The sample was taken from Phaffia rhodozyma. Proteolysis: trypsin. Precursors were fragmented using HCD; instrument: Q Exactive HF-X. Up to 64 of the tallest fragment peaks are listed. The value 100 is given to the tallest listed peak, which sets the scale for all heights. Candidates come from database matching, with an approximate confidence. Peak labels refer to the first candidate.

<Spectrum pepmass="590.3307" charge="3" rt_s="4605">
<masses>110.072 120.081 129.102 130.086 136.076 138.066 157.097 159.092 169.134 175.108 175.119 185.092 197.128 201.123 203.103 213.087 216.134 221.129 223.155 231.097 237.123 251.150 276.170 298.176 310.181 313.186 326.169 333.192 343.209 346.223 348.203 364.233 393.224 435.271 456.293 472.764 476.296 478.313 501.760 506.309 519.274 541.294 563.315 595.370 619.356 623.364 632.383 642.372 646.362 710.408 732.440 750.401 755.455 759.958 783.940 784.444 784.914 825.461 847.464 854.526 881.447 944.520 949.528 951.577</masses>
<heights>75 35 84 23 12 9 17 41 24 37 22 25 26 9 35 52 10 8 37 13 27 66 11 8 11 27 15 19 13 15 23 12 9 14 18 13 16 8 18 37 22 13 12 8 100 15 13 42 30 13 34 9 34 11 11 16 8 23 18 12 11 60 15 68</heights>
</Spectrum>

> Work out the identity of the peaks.
immonium H (110.072), immonium F (120.081), a2 (175.108), y1 (175.119), b2-H2O (185.092), b2 (203.103), int PVT (298.176), y5^2 (310.181), int PDI (326.169), int PLH (348.203), y8^2 (472.764), int KPLH (476.296), b9^2 (519.274), y9^2 (541.294), y5 (619.356), y11^2 (646.362), y12^2 (710.408), y6 (732.440), y13^2 (783.940), y13^2 isotope (784.444), b7 (825.461), y7 (847.464), y8 (944.520)

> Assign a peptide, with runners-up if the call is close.
TTFKPLHPDIPVTFR
Conf.: high, 99%
Looks chimeric with: HLIAAPSKPVLWIAPR, charge 3, m/z 590.36; its peaks: b2 (251.150), y3 (343.209), b3 (364.233), b4 (435.271), y4 (456.293), b5 (506.309), y5 (642.372), y6 (755.455), y7 (854.526), y8 (951.577)